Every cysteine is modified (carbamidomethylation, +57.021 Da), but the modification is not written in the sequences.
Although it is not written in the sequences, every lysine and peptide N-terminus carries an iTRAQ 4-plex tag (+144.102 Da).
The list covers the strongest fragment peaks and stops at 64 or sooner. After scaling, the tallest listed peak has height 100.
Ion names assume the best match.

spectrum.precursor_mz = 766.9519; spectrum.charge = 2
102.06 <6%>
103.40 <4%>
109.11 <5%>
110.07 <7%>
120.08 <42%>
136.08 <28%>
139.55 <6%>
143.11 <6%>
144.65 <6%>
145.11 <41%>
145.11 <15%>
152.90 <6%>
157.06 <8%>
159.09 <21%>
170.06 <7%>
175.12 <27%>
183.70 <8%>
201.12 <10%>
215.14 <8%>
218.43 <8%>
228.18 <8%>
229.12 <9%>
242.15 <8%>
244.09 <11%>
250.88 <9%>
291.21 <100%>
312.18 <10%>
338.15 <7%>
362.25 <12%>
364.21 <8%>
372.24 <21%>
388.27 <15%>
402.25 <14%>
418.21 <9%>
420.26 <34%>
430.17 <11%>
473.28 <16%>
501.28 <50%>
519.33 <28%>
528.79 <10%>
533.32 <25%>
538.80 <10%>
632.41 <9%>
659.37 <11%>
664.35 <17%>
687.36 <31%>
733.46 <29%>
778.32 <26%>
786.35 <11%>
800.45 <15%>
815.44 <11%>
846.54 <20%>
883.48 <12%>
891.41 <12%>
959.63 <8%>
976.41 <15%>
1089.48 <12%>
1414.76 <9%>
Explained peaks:
y1 +K: 291.21
y2 +E: 420.26
y3 +V: 519.33
y4 +L: 632.41
y5 +T: 733.46
y6 +L: 846.54
b2 +IN: 372.24
b3 +E: 501.28
b4 +W: 687.36
b5 +L: 800.45
y2-H2O: 402.25
b6-H2O: 883.48
a3: 473.28
internal-VE-CO: 201.12
internal-LT: 215.14
internal-VE: 229.12
internal-NE: 244.09
internal-NEW: 430.17
imm. E: 102.06
imm. W: 159.09
tag ion: 145.11
Proposed peptide: INEWLTLVEK (prob. 99%)
Mods: only the fixed ones | Elemental formula: C66[13C]6H117N15[15N]2O19 | Monoisotopic mass: 1531.8854 Da | Precursor mass error: +2.5 ppm | Bonds covered: 8 of 9 | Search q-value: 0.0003 | Protein's organism: Mus musculus | Order not shown by the fragments: I1-N2

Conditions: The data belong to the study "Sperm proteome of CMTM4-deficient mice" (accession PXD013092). The biological source of the sample is Mus musculus. Experimental condition: material: sperm; itraq mix: Cmtm4 knockout and wild type. The digestion used trypsin. Spectra were acquired on Q Exactive.